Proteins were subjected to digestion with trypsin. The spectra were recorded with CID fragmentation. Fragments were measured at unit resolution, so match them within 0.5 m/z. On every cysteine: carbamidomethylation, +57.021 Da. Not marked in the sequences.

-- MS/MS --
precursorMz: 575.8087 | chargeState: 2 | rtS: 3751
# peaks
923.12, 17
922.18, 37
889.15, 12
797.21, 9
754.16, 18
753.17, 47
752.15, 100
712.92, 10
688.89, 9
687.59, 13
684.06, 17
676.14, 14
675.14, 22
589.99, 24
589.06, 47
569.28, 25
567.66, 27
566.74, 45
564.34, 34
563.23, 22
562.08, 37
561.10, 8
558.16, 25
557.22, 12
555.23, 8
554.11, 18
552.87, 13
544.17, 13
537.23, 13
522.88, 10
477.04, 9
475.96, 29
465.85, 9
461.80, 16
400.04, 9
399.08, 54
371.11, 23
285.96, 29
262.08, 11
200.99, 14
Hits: {"DLGLYLDVSR": "confident, 99%"}
Matched intensity: 64% | Measured neutral mass: 1149.603 Da | Order taken from the database: D1-L2, D7-V8, S9-R10
Labelled peaks:
y6	752.15
b4	399.08
y6 13C	753.17
y5	589.06
p-H2O++	566.74
b5	562.08
y8	922.18
y4	475.96
b3	285.96
y5 13C	589.99
a4	371.11
b6	675.14
y8 13C	923.12
y8++	461.80
a2	200.99
b8	889.15
y2	262.08
b4 13C	400.04
y4 13C	477.04